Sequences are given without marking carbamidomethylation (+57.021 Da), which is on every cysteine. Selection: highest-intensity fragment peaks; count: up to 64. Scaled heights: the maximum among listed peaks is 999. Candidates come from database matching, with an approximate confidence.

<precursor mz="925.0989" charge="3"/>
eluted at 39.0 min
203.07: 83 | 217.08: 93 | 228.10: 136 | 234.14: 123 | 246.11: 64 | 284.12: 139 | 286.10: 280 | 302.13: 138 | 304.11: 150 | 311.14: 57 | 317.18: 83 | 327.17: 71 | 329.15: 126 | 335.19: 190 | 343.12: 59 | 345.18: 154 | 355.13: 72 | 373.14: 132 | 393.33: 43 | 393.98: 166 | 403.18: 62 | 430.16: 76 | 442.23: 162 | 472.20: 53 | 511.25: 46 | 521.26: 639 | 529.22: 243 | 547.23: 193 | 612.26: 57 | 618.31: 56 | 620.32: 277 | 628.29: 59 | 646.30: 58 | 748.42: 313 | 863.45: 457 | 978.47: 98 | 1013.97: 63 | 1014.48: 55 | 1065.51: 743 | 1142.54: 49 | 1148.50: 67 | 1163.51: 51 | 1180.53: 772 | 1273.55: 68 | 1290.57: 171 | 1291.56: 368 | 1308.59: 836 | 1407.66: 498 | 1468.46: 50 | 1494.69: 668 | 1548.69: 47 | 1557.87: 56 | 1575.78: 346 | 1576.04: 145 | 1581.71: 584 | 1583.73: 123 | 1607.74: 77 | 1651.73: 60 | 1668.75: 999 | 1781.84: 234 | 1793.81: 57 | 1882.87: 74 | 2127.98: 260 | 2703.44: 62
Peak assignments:
mz,ion
1668.75,y16
1308.59,y12
1180.53,y11
1065.51,y10
1494.69,y14
521.26,y5
1581.71,y15
1407.66,y13
863.45,y8
1291.56,y12-NH3
748.42,y7
286.10,int SDT-H2O
620.32,y6
2127.98,y21
529.22,b6-H2O
1781.84,y17
547.23,b6
335.19,y3
1290.57,y12-H2O
345.18,int TSGV
304.11,int SDT
284.12,b3-H2O
302.13,b3
228.10,int TSG-H2O
234.14,y2
978.47,y9
217.08,int DT
203.07,int SD
317.18,y3-H2O
1882.87,y18
246.11,int TSG
1013.97,y20(2+)
403.18,b4
1651.73,y16-NH3
628.29,b7-H2O
646.30,b7
618.31,a7
472.20,b5-H2O
1163.51,y11-NH3
1142.54,y23(2+)
Potential peptides:
1. VSDTSGVTGSTLSSSVQDSDDKVGETSK, 0.99
PTMs: none
Formula: C110H185N31O52
Calculated mass: 2772.2785 Da
Precursor mass error: -1.3 ppm
Explained intensity: 83%
Taxon: Schistosoma mansoni
Observed mass: 2772.275 Da
Residues whose order the peaks leave open: V1-D3, G9-S10, G24-E25, S27-K28

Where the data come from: Origin (species): Schistosoma mansoni. Protein digestion was performed with trypsin. The instrument used was Q Exactive HF.